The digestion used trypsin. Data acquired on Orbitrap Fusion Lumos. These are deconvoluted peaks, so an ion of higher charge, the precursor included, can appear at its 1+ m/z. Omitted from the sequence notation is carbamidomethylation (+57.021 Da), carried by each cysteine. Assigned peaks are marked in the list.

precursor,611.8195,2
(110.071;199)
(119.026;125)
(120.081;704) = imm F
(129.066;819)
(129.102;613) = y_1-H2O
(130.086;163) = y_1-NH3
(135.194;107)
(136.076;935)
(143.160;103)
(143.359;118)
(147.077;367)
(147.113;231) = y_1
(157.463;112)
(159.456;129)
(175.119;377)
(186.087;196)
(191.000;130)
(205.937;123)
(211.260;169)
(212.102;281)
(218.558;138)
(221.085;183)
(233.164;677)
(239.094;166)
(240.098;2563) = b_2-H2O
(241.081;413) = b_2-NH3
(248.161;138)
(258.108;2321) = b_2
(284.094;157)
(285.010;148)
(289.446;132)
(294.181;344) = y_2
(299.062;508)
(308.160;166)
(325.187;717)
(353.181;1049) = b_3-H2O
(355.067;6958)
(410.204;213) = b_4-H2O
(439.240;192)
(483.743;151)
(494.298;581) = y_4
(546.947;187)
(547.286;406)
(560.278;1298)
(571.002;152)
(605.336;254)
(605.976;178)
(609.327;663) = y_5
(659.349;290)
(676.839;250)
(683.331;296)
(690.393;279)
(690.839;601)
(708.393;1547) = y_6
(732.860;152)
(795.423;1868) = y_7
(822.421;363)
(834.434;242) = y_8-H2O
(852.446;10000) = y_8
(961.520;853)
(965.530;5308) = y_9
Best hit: EQIGSVDTVFK
P(correct): 0.99
Modified residues: none
Error: +0.3 ppm
Explained intensity: 59%
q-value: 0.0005
Observed mass: 1221.624 Da
Order taken from the database: E1-Q2, T8-V9